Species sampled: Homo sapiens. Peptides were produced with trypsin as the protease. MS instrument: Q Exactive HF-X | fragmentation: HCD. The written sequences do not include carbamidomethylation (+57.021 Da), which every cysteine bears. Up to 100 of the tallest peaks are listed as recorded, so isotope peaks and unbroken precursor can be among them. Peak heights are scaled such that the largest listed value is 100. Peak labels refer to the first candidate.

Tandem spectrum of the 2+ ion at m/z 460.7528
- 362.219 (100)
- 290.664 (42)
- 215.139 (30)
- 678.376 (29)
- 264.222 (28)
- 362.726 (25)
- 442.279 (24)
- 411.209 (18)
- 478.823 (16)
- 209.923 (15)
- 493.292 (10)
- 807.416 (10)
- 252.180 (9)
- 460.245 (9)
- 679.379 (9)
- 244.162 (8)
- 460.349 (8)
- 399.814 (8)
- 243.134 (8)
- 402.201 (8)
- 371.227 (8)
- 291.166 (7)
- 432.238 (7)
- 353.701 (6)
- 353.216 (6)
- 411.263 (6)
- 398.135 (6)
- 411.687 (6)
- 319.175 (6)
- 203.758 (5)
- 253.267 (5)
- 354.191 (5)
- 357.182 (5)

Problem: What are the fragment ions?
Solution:
mz,ion
264.22,y2+ +LK[+4.0251]
493.29,y5+ +GGD
678.38,y7+ +NA
807.42,y8+ +E
243.13,b2+ +LE
357.18,b3+ +N
362.22,y3-NH3+
215.14,a2+
679.38,y7+ M+1

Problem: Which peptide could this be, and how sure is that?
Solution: LENAGGDLK[+4.0251]
P(correct): 0.99